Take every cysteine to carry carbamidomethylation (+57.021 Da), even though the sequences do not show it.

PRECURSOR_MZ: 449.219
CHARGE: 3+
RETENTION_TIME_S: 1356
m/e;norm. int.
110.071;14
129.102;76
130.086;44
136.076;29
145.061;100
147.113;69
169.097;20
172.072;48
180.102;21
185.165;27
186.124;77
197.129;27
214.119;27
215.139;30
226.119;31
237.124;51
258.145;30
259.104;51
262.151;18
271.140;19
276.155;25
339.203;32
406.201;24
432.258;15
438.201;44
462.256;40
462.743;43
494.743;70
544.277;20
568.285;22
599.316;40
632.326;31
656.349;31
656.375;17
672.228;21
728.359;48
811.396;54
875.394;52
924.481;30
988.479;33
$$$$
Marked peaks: 147.113 is y1 | 276.155 is y2 | 462.256 is y4 | 599.316 is y5 | 728.359 is y6 | 875.394 is y7 | 438.201 is y7 2+ | 988.479 is y8 | 494.743 is y8 2+ | 544.277 is y9 2+ | 145.061 is b2 | 259.104 is b3 | 129.102 is y1-H2O | 130.086 is y1-NH3 | 258.145 is y2-H2O | 811.396 is y7-CH4SO | 406.201 is y7-CH4SO 2+ | 924.481 is y8-CH4SO | 462.743 is y8-CH4SO 2+ | 172.072 is int GN | 186.124 is int NV-CO | 214.119 is int NV | 271.140 is int GNV | 110.071 is immonium H
Candidate peptides:
1. SGNVLM(ox)EHSVEK (confidence 99%)
Theoretical neutral mass: 1344.6344 Da
Bonds covered: 9 of 11
Observed mass: 1344.635 Da

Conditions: Organisms in this study: Sulfurospirillum multivorans and Sulfurospirillum cavolei NBRC 109482. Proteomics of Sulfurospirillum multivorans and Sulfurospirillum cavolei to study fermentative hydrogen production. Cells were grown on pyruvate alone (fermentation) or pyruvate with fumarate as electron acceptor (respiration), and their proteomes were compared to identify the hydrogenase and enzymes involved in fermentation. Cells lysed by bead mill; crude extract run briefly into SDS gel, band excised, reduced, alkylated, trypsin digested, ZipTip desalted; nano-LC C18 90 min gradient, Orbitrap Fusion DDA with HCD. The digesting enzyme was trypsin. MS2 spectra: HCD, acquired on Orbitrap Fusion.